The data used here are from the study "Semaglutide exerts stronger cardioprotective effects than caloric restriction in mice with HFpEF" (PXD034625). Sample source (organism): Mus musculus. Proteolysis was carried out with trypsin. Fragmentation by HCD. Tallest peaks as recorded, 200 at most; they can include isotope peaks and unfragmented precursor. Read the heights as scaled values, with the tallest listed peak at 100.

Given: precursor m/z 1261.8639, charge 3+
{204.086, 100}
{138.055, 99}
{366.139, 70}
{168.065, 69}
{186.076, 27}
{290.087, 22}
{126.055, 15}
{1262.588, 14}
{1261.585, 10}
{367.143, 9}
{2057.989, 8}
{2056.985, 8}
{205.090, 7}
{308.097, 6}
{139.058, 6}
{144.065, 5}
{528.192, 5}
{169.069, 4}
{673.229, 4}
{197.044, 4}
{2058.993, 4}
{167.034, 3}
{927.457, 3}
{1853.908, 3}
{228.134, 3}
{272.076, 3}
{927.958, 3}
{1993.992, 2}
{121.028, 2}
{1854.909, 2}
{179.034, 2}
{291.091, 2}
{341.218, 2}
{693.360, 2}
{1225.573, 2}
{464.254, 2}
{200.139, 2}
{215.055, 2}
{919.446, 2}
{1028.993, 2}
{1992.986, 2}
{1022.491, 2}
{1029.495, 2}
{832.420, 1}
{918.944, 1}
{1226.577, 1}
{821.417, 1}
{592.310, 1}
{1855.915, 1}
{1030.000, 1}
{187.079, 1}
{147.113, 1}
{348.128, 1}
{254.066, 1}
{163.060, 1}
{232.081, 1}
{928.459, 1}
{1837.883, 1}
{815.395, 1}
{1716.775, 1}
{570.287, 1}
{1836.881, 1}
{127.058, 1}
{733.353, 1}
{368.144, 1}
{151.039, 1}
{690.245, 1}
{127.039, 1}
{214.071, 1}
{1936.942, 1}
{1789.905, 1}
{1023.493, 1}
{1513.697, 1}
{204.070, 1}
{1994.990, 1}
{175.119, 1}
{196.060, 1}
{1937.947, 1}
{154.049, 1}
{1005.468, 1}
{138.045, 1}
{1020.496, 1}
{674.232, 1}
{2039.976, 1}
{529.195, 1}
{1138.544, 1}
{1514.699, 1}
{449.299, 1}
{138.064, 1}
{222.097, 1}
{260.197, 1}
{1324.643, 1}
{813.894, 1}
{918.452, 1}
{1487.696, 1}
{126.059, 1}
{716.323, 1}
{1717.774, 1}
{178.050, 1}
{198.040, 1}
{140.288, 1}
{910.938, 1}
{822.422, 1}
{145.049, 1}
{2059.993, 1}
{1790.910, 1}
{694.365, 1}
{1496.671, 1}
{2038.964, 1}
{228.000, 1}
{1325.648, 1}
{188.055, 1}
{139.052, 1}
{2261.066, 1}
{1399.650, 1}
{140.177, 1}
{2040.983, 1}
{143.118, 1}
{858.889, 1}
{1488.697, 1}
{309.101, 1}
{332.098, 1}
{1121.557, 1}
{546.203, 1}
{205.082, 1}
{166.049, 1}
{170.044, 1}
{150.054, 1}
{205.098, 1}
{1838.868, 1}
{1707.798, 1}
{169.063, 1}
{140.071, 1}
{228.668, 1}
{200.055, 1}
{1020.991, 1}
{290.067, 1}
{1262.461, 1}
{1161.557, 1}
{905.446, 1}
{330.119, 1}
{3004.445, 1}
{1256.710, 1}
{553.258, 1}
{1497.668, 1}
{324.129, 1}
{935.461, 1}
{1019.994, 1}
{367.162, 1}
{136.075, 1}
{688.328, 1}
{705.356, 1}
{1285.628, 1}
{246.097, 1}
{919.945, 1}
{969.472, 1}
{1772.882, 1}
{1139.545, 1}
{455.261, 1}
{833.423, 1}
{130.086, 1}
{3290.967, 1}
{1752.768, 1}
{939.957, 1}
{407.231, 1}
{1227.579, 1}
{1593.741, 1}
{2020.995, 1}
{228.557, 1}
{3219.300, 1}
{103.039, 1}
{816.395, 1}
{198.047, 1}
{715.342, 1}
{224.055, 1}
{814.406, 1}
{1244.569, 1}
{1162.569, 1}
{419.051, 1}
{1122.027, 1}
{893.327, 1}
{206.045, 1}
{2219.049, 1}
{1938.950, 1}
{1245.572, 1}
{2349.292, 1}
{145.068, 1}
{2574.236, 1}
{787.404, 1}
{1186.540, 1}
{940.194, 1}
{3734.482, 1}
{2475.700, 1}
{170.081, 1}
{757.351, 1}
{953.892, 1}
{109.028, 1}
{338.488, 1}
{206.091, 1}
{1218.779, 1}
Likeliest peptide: NLINDYVSN[Glycan:HexNAc4Hex5NeuGc1]QTQGM[Oxidation]IK (0.90)
Mods: an N-glycan of composition HexNAc4Hex5NeuGc1 on N9 and oxidation on M14
Formula: C151H247N27O82S
Calculated monoisotopic mass: 3782.5709 Da
Mass error: -0.3 ppm
Intensity explained: 78%
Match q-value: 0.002
Protein match: Serine protease inhibitor A3K (Serpina3k, P07759)
Location: 177-192
Taxon: Mus musculus
Neutral mass: 3782.570 Da
Order not fixed by the main ion series: N1-L2, N4-V7, G13-I15
Peak assignments: 204.086 is oxonium HexNAc | 138.055 is oxonium HexNAc fragment | 366.139 is oxonium HexHexNAc | 168.065 is oxonium HexNAc-2H2O | 186.076 is oxonium HexNAc-H2O | 290.087 is oxonium NeuGc-H2O | 367.143 is oxonium HexHexNAc 13C | 2057.989 is Y1 13C | 2056.985 is Y1 | 205.090 is oxonium HexNAc 13C | 308.097 is oxonium NeuGc | 139.058 is oxonium HexNAc fragment 13C | 144.065 is oxonium HexNAc fragment | 528.192 is oxonium Hex2HexNAc | 169.069 is oxonium HexNAc-2H2O 13C | 2058.993 is Y1 13C2 | 927.457 is Y0^2 | 1853.908 is Y0 | 228.134 is b2 | 927.958 is Y0^2 13C | 1854.909 is Y0 13C | 291.091 is oxonium NeuGc-H2O 13C | 341.218 is b3 | 693.360 is y6 | 464.254 is y4 | 200.139 is a2 | 919.446 is b8 | 1028.993 is Y1^2 | 1022.491 is y9 | 1029.495 is Y1^2 13C | 832.420 is b7 | 821.417 is y7 | 592.310 is y5 | 1855.915 is Y0 13C2 | 1030.000 is Y1^2 13C2 | 187.079 is oxonium HexNAc-H2O 13C | 147.113 is y1 | 928.459 is Y0^2 13C2 | 368.144 is oxonium HexHexNAc 13C2 | 1023.493 is y9 13C | 529.195 is oxonium Hex2HexNAc 13C | 822.422 is y7 13C | 2059.993 is Y1 13C3 | 694.365 is y6 13C | 309.101 is oxonium NeuGc 13C | 833.423 is b7 13C | 145.068 is oxonium HexNAc fragment 13C | 206.091 is oxonium HexNAc 13C2